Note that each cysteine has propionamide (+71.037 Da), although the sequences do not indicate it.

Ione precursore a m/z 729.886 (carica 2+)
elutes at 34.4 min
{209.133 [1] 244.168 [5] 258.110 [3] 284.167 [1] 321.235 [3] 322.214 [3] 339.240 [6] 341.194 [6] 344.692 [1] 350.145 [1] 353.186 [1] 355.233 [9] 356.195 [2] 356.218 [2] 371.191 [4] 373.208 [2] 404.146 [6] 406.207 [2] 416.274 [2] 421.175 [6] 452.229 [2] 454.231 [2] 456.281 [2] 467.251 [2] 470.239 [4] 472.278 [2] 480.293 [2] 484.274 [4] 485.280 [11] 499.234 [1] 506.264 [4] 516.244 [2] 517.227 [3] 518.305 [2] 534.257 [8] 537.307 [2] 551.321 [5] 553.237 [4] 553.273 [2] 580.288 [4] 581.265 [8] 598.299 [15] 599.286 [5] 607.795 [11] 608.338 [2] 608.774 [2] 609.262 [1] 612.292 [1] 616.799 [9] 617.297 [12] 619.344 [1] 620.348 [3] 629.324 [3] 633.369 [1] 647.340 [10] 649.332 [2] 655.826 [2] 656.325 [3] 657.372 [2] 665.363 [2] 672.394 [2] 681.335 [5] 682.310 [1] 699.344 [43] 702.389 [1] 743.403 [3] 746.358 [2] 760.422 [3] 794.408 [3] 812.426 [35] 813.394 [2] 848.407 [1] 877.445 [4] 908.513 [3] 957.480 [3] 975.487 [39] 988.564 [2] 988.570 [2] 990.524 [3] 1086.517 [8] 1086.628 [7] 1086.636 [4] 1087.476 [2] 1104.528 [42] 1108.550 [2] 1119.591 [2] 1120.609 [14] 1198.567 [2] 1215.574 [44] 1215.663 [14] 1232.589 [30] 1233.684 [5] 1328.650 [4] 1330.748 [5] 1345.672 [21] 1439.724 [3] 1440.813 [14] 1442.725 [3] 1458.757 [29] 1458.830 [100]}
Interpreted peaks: 258.110 int QE, 341.194 y(3), 355.233 b(3), 371.191 int LQE, 452.229 y(4)-H2O, 456.281 a(4), 467.251 b(4)-NH3, 470.239 y(4), 484.274 b(4), 506.264 int YITQ, 534.257 int LQEY, 580.288 y(5)-H2O, 581.265 y(5)-NH3, 598.299 y(5), 607.795 y(10)-H2O 2+, 616.799 y(10) 2+, 617.297 y(10) 2+ M+1, 619.344 a(5), 629.324 b(5)-H2O, 647.340 b(5), 681.335 y(6)-H2O, 682.310 y(6)-NH3, 699.344 y(6), 743.403 b(6)-NH3, 760.422 b(6), 794.408 y(7)-H2O, 812.426 y(7), 957.480 y(8)-H2O, 975.487 y(8), 1086.517 y(9)-H2O, 1104.528 y(9), 1215.574 y(10)-NH3, 1232.589 y(10), 1328.650 y(11)-NH3, 1345.672 y(11), 1458.757 prec
Ranking:
  ILQEYITQEGHK (confidence 0.99)
Chemical formula: C65H103N17O21; Matched intensity: 58%; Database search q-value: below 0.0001; Protein match: AP-1 complex subunit mu-1 (AP1M1, Q9BXS5); Protein positions: 130-141; Precursor neutral mass: 1457.757 Da

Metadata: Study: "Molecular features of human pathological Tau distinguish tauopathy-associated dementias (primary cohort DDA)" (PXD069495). Organism of origin: Homo sapiens. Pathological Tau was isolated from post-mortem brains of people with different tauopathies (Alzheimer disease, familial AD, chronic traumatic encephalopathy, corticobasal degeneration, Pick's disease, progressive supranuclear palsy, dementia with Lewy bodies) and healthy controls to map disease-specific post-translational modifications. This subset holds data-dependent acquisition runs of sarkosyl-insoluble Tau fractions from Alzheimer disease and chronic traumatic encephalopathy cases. Sample details: material: cerebral cortex; clinical group: chronic traumatic encephalopathy; extract: sarkosyl-insoluble fraction. Peptides were generated by digestion with trypsin. Mass spectrometer: timsTOF Pro.